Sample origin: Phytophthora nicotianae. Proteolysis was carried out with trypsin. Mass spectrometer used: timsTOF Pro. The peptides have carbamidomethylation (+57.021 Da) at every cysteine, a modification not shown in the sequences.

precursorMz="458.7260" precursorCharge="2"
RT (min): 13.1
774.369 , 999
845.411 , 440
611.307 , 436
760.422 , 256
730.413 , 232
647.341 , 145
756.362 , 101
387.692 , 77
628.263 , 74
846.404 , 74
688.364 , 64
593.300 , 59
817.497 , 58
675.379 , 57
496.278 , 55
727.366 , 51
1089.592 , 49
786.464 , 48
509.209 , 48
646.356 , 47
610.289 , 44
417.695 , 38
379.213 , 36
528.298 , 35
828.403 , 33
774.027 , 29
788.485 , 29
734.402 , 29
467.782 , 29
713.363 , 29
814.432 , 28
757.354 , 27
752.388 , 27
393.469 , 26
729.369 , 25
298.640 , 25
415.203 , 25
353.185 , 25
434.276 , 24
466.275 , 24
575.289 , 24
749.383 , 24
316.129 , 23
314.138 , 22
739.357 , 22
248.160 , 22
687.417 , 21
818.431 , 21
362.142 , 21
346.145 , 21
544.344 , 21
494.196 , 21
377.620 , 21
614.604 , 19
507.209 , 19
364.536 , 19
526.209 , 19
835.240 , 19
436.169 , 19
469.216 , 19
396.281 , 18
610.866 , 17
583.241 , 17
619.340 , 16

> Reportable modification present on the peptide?
Yes. Modification(s): deamidation on N4.

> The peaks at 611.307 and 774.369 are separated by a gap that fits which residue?
Delta = 163.062; match: tyrosine (Y) (residue mass 163.063).

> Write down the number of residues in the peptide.
Number of residues: 8.

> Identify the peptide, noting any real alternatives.
AAYN(+0.98)TFTK - high

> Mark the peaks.
248.160,y(2)
496.278,y(4)
611.307,y(5)
774.369,y(6)
387.692,y(6)(2+)
845.411,y(7)
593.300,y(5)-H2O
756.362,y(6)-H2O
757.354,y(6)-NH3